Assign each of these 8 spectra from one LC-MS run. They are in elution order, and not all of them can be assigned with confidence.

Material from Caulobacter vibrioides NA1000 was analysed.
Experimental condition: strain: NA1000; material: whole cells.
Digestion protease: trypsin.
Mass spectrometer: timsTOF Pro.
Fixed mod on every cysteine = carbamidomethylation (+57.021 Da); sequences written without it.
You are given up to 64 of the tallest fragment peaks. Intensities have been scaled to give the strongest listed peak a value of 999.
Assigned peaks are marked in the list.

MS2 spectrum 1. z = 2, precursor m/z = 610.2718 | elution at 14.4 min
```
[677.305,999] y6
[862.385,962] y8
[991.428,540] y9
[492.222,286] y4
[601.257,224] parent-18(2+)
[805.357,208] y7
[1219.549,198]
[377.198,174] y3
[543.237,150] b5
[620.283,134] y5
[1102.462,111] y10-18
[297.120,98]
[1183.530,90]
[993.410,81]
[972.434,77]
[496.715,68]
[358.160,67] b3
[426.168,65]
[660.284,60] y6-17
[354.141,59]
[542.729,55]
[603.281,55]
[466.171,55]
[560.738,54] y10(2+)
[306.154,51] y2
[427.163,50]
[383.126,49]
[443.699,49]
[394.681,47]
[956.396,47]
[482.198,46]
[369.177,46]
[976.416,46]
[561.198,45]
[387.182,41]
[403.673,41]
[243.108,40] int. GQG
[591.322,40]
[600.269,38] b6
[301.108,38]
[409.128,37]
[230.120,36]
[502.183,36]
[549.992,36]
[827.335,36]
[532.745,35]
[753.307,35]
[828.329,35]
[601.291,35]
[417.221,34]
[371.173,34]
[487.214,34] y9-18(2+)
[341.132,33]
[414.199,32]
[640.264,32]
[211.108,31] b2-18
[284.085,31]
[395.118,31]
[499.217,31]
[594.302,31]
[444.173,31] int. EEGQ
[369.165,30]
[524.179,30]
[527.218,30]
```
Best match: VEEGQGQDAMR
P(correct): 99%
Theoretical neutral mass: 1218.5299 Da
Neutral mass: 1218.529 Da

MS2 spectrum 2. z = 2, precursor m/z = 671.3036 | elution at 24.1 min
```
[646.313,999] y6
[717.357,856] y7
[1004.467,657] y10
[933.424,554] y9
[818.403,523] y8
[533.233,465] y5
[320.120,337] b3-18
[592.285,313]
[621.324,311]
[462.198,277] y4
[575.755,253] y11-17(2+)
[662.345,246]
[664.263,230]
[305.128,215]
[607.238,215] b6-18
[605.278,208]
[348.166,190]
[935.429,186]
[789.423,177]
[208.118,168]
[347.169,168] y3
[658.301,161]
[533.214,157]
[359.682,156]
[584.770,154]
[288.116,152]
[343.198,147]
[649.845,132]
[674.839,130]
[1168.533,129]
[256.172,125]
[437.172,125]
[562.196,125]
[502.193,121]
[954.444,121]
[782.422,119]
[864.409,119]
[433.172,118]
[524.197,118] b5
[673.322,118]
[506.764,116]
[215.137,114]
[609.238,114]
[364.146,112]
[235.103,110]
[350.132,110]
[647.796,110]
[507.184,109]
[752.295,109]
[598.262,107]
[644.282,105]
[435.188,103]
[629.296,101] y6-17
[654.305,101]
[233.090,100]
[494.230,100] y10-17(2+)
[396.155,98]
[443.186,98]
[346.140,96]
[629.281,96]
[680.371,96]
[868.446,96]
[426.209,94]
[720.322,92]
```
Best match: SSYADTALADGDR
P(correct): 99%
Theoretical neutral mass: 1340.5844 Da
Neutral mass: 1340.593 Da

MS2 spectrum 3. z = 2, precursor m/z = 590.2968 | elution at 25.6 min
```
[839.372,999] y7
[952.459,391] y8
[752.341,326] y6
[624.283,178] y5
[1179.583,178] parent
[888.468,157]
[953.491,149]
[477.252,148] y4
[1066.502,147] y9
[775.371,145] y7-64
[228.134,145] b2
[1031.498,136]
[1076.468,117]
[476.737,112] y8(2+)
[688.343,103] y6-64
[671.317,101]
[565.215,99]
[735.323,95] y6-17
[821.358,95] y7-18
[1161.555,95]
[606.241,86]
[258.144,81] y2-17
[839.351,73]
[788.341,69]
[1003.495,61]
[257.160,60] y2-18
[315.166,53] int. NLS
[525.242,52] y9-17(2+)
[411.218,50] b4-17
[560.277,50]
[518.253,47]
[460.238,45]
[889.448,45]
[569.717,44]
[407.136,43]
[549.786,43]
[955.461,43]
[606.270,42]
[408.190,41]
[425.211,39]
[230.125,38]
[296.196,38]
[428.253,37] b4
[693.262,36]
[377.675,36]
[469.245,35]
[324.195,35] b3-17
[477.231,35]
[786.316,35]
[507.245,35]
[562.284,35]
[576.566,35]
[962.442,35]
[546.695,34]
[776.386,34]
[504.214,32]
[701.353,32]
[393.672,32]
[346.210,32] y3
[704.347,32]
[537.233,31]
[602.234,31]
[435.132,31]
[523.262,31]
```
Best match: LNLSQM[Oxidation]MAQK
P(correct): 95%
Theoretical neutral mass: 1178.5788 Da
Neutral mass: 1178.579 Da

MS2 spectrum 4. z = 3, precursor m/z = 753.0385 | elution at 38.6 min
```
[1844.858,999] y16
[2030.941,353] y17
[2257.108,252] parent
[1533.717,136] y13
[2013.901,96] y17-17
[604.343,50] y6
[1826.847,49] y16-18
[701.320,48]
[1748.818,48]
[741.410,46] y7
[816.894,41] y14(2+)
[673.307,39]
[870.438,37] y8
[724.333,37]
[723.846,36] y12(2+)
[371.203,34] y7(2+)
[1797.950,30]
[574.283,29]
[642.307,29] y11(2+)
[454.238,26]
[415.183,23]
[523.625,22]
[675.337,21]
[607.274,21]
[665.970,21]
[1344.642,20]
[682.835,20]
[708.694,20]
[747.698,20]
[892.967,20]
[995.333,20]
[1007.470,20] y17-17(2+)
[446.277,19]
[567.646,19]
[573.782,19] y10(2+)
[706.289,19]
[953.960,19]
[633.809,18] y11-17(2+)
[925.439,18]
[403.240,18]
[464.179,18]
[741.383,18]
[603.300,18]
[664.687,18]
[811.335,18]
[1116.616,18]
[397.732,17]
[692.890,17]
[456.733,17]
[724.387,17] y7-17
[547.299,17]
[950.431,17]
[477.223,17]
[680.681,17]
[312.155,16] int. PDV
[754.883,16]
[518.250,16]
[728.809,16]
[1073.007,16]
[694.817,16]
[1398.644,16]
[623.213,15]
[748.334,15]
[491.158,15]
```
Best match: LLWPDVSYHEFEHGGTTLR
P(correct): 99%
Theoretical neutral mass: 2256.0964 Da
Neutral mass: 2256.094 Da

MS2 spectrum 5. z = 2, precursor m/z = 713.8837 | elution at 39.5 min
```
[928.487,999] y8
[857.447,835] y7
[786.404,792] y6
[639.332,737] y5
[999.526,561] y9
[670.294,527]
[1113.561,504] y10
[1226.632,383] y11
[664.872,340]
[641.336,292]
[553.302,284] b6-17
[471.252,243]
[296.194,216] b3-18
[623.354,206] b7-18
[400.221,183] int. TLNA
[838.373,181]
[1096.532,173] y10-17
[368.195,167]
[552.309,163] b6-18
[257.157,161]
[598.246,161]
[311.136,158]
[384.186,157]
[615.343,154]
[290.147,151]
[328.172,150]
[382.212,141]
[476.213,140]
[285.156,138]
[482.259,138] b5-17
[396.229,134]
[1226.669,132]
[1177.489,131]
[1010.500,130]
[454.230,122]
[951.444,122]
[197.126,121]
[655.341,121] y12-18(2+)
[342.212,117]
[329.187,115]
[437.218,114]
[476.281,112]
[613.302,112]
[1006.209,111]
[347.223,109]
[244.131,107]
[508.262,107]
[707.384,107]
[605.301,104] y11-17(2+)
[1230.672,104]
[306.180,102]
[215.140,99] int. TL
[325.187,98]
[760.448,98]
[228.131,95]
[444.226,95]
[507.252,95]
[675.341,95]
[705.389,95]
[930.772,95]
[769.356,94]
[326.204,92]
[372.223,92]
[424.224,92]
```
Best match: VTLNAAAFYTDIK
P(correct): 99%
Theoretical neutral mass: 1425.7504 Da
Neutral mass: 1425.753 Da

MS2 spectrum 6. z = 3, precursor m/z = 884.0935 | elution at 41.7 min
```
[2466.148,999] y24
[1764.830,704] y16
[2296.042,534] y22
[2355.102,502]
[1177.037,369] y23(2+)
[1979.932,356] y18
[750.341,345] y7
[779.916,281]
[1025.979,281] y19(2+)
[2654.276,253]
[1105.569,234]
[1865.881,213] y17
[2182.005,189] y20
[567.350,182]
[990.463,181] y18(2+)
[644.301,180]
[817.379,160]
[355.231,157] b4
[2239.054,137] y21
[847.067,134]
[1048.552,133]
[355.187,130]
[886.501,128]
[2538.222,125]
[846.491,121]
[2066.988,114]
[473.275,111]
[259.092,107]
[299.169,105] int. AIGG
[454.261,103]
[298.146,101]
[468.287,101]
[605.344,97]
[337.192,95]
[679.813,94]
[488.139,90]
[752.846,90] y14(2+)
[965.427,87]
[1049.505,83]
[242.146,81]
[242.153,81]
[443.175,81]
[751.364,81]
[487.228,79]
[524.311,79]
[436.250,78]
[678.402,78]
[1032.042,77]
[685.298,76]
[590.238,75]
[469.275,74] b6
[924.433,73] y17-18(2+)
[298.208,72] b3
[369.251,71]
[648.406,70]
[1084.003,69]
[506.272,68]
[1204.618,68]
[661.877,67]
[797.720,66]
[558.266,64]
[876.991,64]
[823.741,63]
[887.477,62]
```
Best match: LAIGGGMANTFLFAQGHDVGGSLCEK
P(correct): 90%
Theoretical neutral mass: 2649.2679 Da
Neutral mass: 2649.259 Da

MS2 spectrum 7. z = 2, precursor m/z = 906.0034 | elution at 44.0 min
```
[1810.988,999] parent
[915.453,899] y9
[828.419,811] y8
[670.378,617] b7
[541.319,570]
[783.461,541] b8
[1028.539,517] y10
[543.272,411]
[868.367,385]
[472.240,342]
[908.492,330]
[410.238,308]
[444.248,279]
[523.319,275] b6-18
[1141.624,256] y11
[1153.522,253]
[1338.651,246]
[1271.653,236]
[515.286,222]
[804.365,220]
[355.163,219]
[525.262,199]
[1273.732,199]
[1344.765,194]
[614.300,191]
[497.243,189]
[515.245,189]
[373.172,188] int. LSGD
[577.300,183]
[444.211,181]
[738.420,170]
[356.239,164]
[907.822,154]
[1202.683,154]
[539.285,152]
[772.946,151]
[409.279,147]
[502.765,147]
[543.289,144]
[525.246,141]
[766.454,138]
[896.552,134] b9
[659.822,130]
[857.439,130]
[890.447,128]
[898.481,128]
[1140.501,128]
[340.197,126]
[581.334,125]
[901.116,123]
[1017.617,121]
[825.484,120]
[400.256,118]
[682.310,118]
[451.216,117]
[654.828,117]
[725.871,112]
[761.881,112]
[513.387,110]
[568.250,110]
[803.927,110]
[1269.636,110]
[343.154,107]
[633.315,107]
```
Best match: ALGLSVEILSGDVEGPVR
P(correct): 60%
Neutral mass: 1809.992 Da

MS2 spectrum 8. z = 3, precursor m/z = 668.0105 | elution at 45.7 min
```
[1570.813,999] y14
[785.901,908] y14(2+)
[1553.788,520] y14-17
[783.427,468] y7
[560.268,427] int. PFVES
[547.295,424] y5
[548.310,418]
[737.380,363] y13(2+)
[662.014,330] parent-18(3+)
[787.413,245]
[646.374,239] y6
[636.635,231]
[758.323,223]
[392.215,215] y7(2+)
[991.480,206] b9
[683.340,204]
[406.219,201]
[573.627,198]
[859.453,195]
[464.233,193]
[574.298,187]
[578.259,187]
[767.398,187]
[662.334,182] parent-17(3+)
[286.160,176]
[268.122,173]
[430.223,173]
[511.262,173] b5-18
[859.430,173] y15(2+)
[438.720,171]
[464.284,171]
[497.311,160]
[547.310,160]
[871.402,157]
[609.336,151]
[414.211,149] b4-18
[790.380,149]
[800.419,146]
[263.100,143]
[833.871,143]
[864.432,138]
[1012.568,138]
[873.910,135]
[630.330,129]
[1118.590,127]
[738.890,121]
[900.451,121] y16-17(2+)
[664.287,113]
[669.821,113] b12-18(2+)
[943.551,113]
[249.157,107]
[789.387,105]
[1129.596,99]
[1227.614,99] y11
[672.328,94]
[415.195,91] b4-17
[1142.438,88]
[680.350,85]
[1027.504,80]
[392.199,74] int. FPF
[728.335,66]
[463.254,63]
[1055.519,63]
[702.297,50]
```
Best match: QGVFPFVESLDHVGPFAR
P(correct): 90%
Theoretical neutral mass: 2001.0108 Da
Neutral mass: 2001.010 Da